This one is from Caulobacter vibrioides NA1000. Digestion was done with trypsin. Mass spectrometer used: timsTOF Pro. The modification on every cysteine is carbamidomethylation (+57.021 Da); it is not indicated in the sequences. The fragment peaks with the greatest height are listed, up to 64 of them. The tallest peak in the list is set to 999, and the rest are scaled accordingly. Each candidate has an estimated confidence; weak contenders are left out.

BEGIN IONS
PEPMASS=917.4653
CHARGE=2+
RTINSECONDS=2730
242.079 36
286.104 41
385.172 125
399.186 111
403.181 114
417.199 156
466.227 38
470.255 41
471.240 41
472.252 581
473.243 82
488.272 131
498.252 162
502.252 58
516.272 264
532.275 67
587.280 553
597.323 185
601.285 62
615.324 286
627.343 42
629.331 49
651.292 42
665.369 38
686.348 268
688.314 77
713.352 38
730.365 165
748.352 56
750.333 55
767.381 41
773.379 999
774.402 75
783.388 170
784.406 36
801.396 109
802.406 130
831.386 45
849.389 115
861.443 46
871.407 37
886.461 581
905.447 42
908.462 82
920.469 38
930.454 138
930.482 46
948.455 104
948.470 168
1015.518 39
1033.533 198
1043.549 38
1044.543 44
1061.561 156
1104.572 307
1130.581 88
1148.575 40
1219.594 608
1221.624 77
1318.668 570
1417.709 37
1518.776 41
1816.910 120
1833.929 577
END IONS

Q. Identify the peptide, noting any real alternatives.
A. ISDTVVDAFLSVDPEAR
Est. probability: 99%

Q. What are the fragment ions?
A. 399.186: b4-H2O, 403.181: int SDTV, 417.199: b4, 472.252: y4, 488.272: a5, 498.252: b5-H2O, 516.272: b5, 587.280: y5, 597.323: b6-H2O, 686.348: y6, 730.365: b7, 773.379: y7, 783.388: b8-H2O, 801.396: b8, 886.461: y8, 908.462: precursor-H2O(2+), 920.469: a9, 930.454: b9-H2O, 948.470: b9, 1015.518: y9-H2O, 1033.533: y9, 1043.549: b10-H2O, 1061.561: b10, 1104.572: y10, 1130.581: b11-H2O, 1148.575: b11, 1219.594: y11, 1318.668: y12, 1518.776: y14, 1833.929: precursor

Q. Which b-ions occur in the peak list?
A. b4, b5, b7, b8, b9, b10 and b11.